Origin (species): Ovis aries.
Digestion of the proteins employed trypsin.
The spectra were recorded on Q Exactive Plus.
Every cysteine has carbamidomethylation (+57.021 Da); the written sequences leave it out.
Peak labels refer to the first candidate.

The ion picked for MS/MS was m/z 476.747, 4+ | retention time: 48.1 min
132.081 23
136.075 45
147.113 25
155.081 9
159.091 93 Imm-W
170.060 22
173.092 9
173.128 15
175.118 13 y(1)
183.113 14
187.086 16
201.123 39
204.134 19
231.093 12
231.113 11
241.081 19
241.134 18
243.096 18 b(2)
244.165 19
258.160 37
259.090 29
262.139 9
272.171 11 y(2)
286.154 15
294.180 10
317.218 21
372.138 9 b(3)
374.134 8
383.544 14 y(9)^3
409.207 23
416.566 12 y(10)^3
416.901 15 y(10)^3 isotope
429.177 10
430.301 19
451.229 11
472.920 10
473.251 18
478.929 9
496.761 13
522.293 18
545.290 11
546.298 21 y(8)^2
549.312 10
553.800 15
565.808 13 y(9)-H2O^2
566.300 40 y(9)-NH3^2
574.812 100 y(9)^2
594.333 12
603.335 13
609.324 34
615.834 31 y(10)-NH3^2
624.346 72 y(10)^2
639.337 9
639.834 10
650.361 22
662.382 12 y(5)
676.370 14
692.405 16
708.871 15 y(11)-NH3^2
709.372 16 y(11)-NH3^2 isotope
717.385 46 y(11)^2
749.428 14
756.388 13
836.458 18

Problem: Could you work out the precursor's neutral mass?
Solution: 1902.959 Da; that is (m/z − 1.00728) times 4.

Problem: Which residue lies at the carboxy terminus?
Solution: R (arginine).

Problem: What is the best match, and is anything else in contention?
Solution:
- (ac)-AEEVWVGSWRPHRPR (99%)

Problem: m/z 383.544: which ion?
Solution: m/z 383.544 corresponds to y(9)^3, i.e. the last 9 residues (GSWRPHRPR), charge 3+.

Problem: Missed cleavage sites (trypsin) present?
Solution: The peptide contains none.

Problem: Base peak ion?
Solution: The identity of the m/z 574.812 peak is y(9)^2: the last 9 residues (GSWRPHRPR), charge 2+.